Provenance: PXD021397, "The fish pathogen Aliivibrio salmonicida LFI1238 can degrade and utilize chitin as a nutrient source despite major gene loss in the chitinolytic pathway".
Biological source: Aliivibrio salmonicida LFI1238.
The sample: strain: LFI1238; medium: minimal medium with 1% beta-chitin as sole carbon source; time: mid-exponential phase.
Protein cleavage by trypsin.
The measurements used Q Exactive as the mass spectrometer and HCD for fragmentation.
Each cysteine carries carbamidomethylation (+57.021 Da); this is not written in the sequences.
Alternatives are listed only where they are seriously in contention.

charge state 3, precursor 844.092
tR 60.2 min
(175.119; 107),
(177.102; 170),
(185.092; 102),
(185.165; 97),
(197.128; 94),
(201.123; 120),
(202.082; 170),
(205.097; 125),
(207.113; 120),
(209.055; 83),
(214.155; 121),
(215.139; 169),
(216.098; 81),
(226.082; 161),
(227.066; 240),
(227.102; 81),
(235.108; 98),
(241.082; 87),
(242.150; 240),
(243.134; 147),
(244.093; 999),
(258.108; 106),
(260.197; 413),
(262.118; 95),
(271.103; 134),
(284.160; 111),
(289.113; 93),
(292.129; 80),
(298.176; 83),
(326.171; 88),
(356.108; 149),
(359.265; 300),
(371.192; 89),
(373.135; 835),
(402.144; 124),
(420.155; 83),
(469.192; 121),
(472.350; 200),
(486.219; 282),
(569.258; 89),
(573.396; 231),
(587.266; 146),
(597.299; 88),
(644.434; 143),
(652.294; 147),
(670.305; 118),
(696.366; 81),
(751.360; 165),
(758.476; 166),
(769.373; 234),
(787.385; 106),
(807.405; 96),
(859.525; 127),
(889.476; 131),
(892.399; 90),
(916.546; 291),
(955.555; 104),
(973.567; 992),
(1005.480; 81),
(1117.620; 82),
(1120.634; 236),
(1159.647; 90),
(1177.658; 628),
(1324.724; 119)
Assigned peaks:
b2	244.093
y10	973.567
b3	373.135
y12	1177.658
y2	260.197
y3	359.265
y9	916.546
b4	486.219
b2-NH3	227.066
y11	1120.634
b7-H2O	769.373
y5	573.396
y4	472.350
internal SN	202.082
internal FG-CO	177.102
internal LT	215.139
y7	758.476
b2-H2O	226.082
b3-NH3	356.108
internal EL	243.134
b5	587.266
y6	644.434
internal SNS-H2O	271.103
y8	859.525
internal FG	205.097
b4-NH3	469.192
internal TV	201.123
internal SF-CO	207.113
y13	1324.724
b6-H2O	670.305
b7	787.385
internal QE	258.108
y10-H2O	955.555
internal SF	235.108
internal GFG	262.118
internal LT-H2O	197.128
internal SNS	289.113
y12-H2O	1159.647
b5-H2O	569.258
internal QEL	371.192
internal MSNS	420.155
a2	216.098
internal SFG	292.129
Possible sequences:
  DQELTTVMSNSFGFGGTNATLVIK - 99%
Modifications: none
Elemental formula: C110H176N28O38S
Monoisotopic mass: 2529.2421 Da
Bonds covered: 17 of 23
Protein match: 3-oxoacyl-[acyl-carrier-protein] synthase 1 (fabB, B6EIW2)
Taxon: Aliivibrio salmonicida
Neutral mass: 2529.254 Da